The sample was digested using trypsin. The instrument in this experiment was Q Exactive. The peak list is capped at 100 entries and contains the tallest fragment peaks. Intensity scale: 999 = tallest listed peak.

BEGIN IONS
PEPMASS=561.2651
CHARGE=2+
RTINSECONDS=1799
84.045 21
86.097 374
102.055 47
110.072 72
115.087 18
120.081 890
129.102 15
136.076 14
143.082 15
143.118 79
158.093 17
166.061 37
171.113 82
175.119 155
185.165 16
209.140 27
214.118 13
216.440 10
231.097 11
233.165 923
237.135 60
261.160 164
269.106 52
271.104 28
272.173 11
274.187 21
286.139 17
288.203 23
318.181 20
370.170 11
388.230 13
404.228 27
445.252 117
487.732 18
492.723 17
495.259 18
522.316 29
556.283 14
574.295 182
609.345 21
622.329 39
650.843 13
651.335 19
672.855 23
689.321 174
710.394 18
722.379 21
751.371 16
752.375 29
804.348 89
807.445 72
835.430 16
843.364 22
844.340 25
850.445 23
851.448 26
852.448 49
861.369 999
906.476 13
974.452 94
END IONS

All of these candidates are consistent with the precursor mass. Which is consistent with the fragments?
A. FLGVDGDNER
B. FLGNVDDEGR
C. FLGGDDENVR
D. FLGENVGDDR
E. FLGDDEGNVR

Answer: E
Matched b and y ion counts: 7 for A, 7 for B, 9 for C, 7 for D and 12 for E.

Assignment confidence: high, 99%
Assigned peaks: 84.045 Imm-E-H2O | 86.097 Imm-L/I | 102.055 Imm-E | 120.081 Imm-F | 143.118 internal LG-CO | 158.093 y1-NH3 | 171.113 internal LG | 175.119 y1 | 214.118 internal NV | 233.165 a2 | 261.160 b2 | 274.187 y2 | 286.139 internal LGD | 318.181 b3 | 388.230 y3 | 445.252 y4 | 487.732 y9 2+ | 556.283 y5-H2O | 574.295 y5 | 689.321 y6 | 804.348 y7 | 843.364 y8-H2O | 844.340 y8-NH3 | 861.369 y8 | 974.452 y9